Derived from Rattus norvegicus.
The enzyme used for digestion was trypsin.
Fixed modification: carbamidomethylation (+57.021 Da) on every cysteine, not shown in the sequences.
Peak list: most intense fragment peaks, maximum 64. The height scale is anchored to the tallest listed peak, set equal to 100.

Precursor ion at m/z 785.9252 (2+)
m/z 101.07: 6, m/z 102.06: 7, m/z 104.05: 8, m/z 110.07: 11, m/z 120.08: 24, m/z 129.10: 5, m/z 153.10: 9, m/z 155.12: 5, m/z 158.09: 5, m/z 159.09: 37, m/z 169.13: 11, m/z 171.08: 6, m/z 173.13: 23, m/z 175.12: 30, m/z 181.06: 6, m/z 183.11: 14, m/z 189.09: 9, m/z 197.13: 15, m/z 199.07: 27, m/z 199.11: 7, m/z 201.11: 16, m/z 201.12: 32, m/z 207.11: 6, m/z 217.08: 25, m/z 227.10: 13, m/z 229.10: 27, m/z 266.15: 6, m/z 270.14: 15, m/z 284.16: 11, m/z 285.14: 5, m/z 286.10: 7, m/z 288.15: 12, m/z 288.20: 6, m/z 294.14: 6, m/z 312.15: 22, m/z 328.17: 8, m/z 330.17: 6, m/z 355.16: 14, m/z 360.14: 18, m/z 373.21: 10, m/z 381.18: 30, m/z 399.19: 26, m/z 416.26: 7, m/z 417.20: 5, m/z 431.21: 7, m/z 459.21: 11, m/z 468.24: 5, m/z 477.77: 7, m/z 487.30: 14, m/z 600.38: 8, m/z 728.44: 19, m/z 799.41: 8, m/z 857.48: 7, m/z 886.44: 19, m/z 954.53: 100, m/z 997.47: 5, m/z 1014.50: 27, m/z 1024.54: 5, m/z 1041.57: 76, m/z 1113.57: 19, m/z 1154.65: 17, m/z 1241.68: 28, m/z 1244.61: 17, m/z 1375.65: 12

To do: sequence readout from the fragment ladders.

The precursor sits at m/z 785.9252 with charge 2+, so the neutral mass is 1569.836 Da.

From the C-terminus, the y series, with water plus one proton (19.018) as its origin:
y1 175.12: +156.10 = R
y2 288.20: +113.08 = L/I
y3 416.26: +128.06 = Q
y4 487.30: +71.04 = A
y5 600.38: +113.08 = L/I
y6 728.44: +128.06 = Q
y7 857.48: +129.04 = E
y8 954.53: +97.05 = P
y9 1041.57: +87.04 = S
y10 1154.65: +113.08 = L/I
y11 1241.68: +87.03 = S
Between the last y ion and the whole peptide (MH+): 329.16 = a gap that this step does not resolve

In the b series, reading runs from the N-terminus and begins at a proton (1.007):
b2 217.08: +216.07 = a mass that would fit D + T, or E + S
b3 330.17: +113.09 = L/I
b4 417.20: +87.03 = S

Sequence with mass gaps: (216.07 Da)LSLSPEQLAQLR. L = Leu or Ile.

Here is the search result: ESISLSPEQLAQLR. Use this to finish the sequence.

216.07 Da is ES, whose residues add up to 216.075.
Whole peptide: calculated 1569.836 Da, measured 1569.836.

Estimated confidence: high, 99%
Fragment assignments: 175.12 (y1), 288.20 (y2), 416.26 (y3), 487.30 (y4), 600.38 (y5), 728.44 (y6), 857.48 (y7), 954.53 (y8), 477.77 (y8²⁺), 1041.57 (y9), 1154.65 (y10), 1241.68 (y11), 217.08 (b2), 330.17 (b3), 417.20 (b4), 158.09 (y1-NH3), 1024.54 (y9-NH3), 199.07 (b2-H2O), 312.15 (b3-H2O), 399.19 (b4-H2O), 102.06 (a1), 189.09 (a2), 173.13 (internal-SI-CO), 183.11 (internal-SI-H2O), 199.11 (internal-PE-CO), 201.12 (internal-SI), 227.10 (internal-PE), 270.14 (internal-SIS-H2O), 288.15 (internal-SIS), 355.16 (internal-PEQ), 468.24 (internal-PEQL), 101.07 (imm Q)